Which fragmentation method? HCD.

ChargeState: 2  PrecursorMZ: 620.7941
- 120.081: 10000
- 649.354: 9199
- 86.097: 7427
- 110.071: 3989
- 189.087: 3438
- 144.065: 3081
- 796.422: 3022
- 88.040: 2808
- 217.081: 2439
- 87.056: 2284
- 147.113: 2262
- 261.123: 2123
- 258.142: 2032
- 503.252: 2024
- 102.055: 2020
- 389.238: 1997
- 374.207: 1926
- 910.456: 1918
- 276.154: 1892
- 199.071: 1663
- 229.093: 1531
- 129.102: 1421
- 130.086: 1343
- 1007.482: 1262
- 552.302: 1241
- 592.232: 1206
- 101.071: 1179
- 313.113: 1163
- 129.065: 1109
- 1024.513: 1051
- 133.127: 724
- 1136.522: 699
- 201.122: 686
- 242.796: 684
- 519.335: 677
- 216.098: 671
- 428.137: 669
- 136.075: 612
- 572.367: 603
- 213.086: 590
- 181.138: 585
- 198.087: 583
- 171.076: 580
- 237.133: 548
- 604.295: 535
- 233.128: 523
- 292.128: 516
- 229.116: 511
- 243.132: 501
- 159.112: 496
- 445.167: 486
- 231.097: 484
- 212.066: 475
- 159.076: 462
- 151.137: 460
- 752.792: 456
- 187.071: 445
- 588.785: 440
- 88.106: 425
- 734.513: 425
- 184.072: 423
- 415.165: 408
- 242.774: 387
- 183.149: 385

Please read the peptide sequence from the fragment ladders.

Given a precursor m/z of 620.7941 and a charge of 2+, the neutral mass equals 1239.574 Da.

y ions, from the C-terminus, starting at water plus a proton (19.018):
y1 147.113: +128.095 = K
y2 276.154: +129.041 = E
y3 389.238: +113.084 = L/I
y4 552.302: +163.064 = Y
y5 649.354: +97.052 = P
y6 796.422: +147.068 = F
y8 1024.513: +228.091 = a gap that could be M + P, or N + N
From the final y ion to the full peptide (MH+): 216.07 = a gap that could be D + T, or E + S

We read the b series from the N-terminus, starting from a proton (1.007):
b2 217.081: +216.074 = a gap that could be D + T, or E + S
b4 445.167: +228.086 = a gap that could be M + P, or N + N
b5 592.232: +147.065 = F

Reading, N- to C-terminus: {216.074}{228.086}FPYLEK (unresolved stretches are given as masses). I and L are not distinguished.

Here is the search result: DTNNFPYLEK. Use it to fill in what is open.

The gap of 216.074 is DT, calculated 216.075.
The gap of 228.086 is NN, calculated 228.086.
The peptide's calculated mass is 1239.577 Da.

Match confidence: very strong
Annotated peaks:
147.113 → y1
276.154 → y2
389.238 → y3
552.302 → y4
649.354 → y5
796.422 → y6
1024.513 → y8
217.081 → b2
445.167 → b4
592.232 → b5
129.102 → y1-H2O
130.086 → y1-NH3
258.142 → y2-H2O
1007.482 → y8-NH3
199.071 → b2-H2O
313.113 → b3-H2O
428.137 → b4-NH3
88.040 → a1
189.087 → a2
198.087 → internal-TN-H2O
216.098 → internal-TN
229.093 → internal-NN
233.128 → internal-PY-CO
243.132 → internal-LE
261.123 → internal-PY
374.207 → internal-PYL
503.252 → internal-PYLE
86.097 → imm(L/I)
87.056 → imm(N)
102.055 → imm(E)
120.081 → imm(F)
136.075 → imm(Y)